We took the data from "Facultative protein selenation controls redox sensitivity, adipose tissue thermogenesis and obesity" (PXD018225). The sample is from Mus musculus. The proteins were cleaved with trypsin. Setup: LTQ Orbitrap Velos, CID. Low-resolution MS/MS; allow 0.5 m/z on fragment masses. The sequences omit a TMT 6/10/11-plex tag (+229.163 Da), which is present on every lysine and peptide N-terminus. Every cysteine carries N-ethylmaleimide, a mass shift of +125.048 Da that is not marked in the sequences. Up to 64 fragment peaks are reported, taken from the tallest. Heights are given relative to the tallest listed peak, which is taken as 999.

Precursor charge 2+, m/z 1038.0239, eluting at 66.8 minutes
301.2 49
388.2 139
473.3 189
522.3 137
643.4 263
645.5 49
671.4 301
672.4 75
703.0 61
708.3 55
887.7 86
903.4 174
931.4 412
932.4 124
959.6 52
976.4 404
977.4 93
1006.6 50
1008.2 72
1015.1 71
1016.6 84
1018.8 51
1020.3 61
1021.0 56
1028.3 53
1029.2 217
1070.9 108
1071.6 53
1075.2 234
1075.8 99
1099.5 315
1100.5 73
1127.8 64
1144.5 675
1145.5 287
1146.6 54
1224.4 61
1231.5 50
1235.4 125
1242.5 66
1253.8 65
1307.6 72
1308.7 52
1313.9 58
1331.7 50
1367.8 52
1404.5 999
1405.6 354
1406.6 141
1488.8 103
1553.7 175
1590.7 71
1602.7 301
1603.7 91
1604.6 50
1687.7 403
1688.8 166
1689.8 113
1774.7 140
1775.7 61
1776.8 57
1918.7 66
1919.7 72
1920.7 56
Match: ASPWPYPAPGNWPSYR [very strong, 99%]
Formula: C97[13C]4H136N23[15N]O24; Explained intensity: 72%; Bond coverage: 11 of 15; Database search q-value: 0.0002; Order taken from the database: P9-G10, P13-R16
Annotation: 301.2 = b1; 388.2 = b2; 522.3 = y4; 643.4 = a4; 671.4 = b4; 672.4 = b4 M+1; 703.0 = y12 2+; 708.3 = y5; 887.7 = y15 2+; 903.4 = a6; 931.4 = b6; 932.4 = b6 M+1; 976.4 = y8; 977.4 = y8 M+1; 1028.3 = b7; 1029.2 = precursor-H2O 2+; 1071.6 = a8; 1099.5 = b8; 1100.5 = b8 M+1; 1144.5 = y10; 1145.5 = y10 M+1; 1235.4 = b10-H2O; 1253.8 = b10; 1307.6 = y11; 1308.7 = y11 M+1; 1367.8 = b11; 1404.5 = y12; 1405.6 = y12 M+1; 1553.7 = b12; 1590.7 = y13; 1687.7 = y14; 1688.8 = y14 M+1; 1774.7 = y15; 1775.7 = y15 M+1